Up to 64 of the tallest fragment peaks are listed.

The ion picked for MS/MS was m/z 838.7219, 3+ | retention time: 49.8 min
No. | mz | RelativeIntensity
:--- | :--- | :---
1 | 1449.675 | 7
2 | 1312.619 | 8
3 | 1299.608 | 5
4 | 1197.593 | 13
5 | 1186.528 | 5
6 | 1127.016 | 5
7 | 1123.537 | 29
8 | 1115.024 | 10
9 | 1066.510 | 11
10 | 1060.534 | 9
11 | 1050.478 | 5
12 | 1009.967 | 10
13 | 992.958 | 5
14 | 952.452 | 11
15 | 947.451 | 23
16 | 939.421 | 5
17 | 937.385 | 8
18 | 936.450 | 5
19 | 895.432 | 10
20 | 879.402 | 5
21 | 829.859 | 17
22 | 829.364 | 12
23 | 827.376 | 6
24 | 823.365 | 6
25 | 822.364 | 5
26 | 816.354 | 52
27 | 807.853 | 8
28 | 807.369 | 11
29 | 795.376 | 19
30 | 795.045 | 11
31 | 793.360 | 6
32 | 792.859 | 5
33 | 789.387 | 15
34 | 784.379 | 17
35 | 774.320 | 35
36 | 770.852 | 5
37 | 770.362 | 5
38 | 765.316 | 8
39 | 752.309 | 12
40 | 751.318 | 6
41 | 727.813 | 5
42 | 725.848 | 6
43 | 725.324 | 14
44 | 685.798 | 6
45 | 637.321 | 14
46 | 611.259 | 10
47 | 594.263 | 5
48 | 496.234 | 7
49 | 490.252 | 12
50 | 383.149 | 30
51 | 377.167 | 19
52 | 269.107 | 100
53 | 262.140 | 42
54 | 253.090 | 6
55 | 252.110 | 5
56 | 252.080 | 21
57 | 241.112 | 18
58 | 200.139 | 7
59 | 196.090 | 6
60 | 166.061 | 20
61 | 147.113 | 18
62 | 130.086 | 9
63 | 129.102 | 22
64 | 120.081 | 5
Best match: MHNIDNPDKHDHIYFFLDDK
Probability: 0.99
Other possibilities: none found
Modified residues: none; Theoretical neutral mass: 2513.1434 Da; Precursor error: +0.2 ppm; Explained intensity: 61%; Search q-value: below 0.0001
Peak labels: 147.11 is y1; 262.14 is y2; 377.17 is y3; 490.25 is y4; 637.32 is y5; 947.45 is y7; 1060.53 is y8; 1197.59 is y9; 1312.62 is y10; 1449.68 is y11; 789.39 is y12^2; 895.43 is y14^2; 952.45 is y15^2; 1009.97 is y16^2; 1066.51 is y17^2; 1123.54 is y18^2; 795.05 is y19^3; 269.11 is b2; 383.15 is b3; 496.23 is b4; 611.26 is b5; 822.36 is b7; 937.39 is b8; 727.81 is b12^2; 939.42 is b15^2; 1127.02 is b18^2; 129.10 is y1-H2O; 130.09 is y1-NH3; 1115.02 is y18-NH3^2; 241.11 is a2; 252.11 is internal HN; 120.08 is immonium F; 795.38 is y19^3+i

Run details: Sample from Dicentrarchus labrax. Experimental condition: material: blood serum. Proteolytic enzyme: trypsin. The instrument used was Orbitrap Exploris 480.